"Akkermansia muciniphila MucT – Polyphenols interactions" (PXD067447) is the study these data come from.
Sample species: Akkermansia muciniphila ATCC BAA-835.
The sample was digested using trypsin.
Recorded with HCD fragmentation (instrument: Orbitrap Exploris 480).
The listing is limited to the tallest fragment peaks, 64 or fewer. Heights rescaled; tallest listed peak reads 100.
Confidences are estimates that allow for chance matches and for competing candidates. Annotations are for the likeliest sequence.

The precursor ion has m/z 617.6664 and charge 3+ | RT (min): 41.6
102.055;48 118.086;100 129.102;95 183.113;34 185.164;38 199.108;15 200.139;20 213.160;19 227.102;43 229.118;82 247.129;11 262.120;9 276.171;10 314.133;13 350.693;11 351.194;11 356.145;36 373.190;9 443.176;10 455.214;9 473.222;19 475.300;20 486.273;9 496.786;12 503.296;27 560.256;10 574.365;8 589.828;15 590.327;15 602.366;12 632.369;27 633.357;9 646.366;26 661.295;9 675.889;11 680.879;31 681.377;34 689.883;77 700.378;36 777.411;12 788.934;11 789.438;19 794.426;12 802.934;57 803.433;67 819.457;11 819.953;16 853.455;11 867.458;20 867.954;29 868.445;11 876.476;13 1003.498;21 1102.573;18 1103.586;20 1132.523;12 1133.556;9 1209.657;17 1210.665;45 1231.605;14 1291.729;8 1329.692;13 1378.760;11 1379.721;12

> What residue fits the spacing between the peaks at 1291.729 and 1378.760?
They sit 87.031 apart, and that matches serine (S) (residue mass 87.032).

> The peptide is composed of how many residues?
Length: 15 residues.

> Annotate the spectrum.
118.086 y1 +V; 247.129 y2 +E; 473.222 y4 +PE; 560.256 y5 +S; 276.171 b2 +KF; 503.296 b4 +NI; 602.366 b5 +V; 496.786 b8²⁺ +SFR; 589.828 b9²⁺ +W; 1291.729 b10 +L; 646.366 b10²⁺; 1378.760 b11 +S; 689.883 b11²⁺; 802.934 b13²⁺ +PE; 867.458 b14²⁺ +E; 229.118 y2-H2O; 455.214 y4-H2O; 1231.605 y10-H2O; 373.190 b3-NH3; 486.273 b4-NH3; 680.879 b11-H2O²⁺; 681.377 b11-NH3²⁺; 794.426 b13-NH3²⁺; 475.300 a4; 185.164 int. IV-CO; 199.108 int. PE-CO; 213.160 int. IV; 227.102 int. PE; 262.120 int. FN; 314.133 int. SPE; 356.145 int. PEE; 443.176 int. SPEE; 102.055 imm. E; 590.327 b9²⁺ iso1; 803.433 b13²⁺ iso1; 867.954 b14²⁺ iso1

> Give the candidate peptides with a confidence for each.
KFNIVSFRWLSPEEV
Estimated probability: 99%

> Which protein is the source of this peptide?
Verru_Chthon cassette protein A (Amuc_0172, B2ULX2), residues 1285 to 1299 (shared; other genes: 1).

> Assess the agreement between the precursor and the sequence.
The expected m/z is 617.6648, making the error +2.5 ppm.

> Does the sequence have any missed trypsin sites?
The number of missed sites is 2: after K1 and R8.

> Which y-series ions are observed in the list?
y1, y2, y4 and y5.